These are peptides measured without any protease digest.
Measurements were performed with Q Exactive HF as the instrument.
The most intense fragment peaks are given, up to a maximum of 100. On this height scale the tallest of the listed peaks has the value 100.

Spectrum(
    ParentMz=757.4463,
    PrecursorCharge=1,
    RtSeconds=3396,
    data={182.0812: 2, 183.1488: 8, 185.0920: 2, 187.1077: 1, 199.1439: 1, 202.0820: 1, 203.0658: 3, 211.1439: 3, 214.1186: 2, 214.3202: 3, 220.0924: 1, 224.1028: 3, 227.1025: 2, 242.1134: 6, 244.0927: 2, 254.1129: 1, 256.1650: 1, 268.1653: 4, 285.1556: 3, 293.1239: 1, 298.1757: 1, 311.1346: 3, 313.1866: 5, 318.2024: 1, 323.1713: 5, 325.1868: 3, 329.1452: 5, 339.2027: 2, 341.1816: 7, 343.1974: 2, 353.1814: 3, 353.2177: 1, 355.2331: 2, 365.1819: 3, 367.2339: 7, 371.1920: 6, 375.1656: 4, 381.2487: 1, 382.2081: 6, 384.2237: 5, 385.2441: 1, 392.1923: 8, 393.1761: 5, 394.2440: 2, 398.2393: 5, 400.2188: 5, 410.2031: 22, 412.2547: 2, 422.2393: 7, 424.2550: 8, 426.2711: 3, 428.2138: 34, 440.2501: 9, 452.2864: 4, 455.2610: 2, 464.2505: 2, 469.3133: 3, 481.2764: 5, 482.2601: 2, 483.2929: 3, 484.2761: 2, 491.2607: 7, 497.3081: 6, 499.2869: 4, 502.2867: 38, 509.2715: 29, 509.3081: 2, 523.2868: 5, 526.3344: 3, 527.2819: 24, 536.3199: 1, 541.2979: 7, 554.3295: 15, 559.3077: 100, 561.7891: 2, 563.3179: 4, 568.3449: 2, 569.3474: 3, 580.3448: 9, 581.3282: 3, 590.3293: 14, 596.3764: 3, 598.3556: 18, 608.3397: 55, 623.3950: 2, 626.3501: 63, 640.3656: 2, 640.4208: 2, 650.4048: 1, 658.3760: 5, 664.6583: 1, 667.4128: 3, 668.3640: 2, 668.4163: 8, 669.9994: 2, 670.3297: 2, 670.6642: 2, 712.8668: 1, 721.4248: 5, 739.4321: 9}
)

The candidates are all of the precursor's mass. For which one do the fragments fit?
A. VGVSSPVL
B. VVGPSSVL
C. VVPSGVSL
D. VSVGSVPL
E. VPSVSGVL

B fits best.

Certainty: 99%
Ion assignments: int. PS (185.09), int. SV (187.11), b2+ (199.14), int. GPS-H2O (224.10), int. GPS (242.11), b3+ (256.17), y3+ (318.20), int. GPSS (329.15), int. VGPS (341.18), b4+ (353.22), int. PSSV (371.19), a5+ (412.25), b5-H2O+ (422.24), b5+ (440.25), y5-H2O+ (484.28), a6+ (499.29), y5+ (502.29), b6-H2O+ (509.27), b6+ (527.28), y6-H2O+ (541.30), y6+ (559.31), a7+ (598.36), b7-H2O+ (608.34), b7+ (626.35), y7-H2O+ (640.37), y7+ (658.38), p-H2O+ (739.43)